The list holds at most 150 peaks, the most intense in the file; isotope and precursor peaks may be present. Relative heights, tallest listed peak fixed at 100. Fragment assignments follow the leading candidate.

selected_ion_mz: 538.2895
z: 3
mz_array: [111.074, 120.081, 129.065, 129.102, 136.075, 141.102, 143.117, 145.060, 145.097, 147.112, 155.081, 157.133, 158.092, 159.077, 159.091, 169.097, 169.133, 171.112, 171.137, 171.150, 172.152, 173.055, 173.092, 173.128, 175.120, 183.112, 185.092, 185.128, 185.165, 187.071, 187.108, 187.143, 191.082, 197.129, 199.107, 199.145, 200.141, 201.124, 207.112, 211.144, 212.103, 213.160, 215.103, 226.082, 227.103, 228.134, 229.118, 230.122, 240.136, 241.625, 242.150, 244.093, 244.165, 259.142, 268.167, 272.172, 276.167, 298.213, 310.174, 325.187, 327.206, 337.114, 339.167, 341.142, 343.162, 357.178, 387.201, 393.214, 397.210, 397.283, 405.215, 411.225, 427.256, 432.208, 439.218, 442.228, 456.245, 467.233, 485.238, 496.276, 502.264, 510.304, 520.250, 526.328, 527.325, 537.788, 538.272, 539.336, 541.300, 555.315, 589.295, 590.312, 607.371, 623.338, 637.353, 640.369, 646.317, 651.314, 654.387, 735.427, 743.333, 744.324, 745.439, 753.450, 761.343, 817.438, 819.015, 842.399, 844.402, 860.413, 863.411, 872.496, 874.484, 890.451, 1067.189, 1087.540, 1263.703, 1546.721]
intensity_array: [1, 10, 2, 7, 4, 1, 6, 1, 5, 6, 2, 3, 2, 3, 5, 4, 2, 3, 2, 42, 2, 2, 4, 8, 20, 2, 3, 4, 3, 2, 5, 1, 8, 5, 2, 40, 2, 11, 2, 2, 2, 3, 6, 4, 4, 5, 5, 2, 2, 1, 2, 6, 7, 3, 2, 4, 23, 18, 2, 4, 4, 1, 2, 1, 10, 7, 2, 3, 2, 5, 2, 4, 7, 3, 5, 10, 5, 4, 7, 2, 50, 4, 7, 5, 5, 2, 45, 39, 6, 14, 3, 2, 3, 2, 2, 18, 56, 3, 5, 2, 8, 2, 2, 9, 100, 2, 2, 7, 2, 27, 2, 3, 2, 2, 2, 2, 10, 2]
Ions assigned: 175.120 y1, 276.167 y2, 405.215 y3, 502.264 y4, 589.295 y5, 646.317 y6, 761.343 y7, 860.413 y8, 1087.540 y10, 199.145 b2, 298.213 b3, 397.283 b4, 526.328 b5, 640.369 b6, 753.450 b7, 158.092 y1-17, 259.142 y2-17, 387.201 y3-18, 485.238 y4-17, 743.333 y7-18, 744.324 y7-17, 842.399 y8-18, 623.338 b6-17, 171.150 a2, 145.060 int GS, 173.055 int DG, 185.092 int SP, 185.165 int LV-28, 187.108 int VD-28, 199.107 int PE-28, 200.141 int NL-28, 201.124 int VE-28, 213.160 int LV, 215.103 int VD, 226.082 int EN-18, 227.103 int PE, 228.134 int NL, 229.118 int VE, 244.093 int EN, 327.206 int NLV, 339.167 int ENL-18, 343.162 int VEN, 357.178 int ENL, 427.256 int VVVE, 442.228 int VVEN, 456.245 int VENL, 172.152 a2 isotope
Best candidate: VVVVENLVDGSPETR (prob. 0.99)
Theoretical neutral mass: 1611.8468 Da
Protein match: Multifunctional cyclase-dehydratase-3-O-methyl transferase TcmN (tcmN1, A0ABY3YTA2)
Observed mass: 1611.847 Da
Stretches of unproven order: none

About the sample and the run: Derived from Streptomyces rimosus subsp. rimosus. Experimental condition: material: cells. Digestion enzyme: trypsin. Which instrument? Q Exactive HF. Note that fragments of known charge are reported as if singly charged.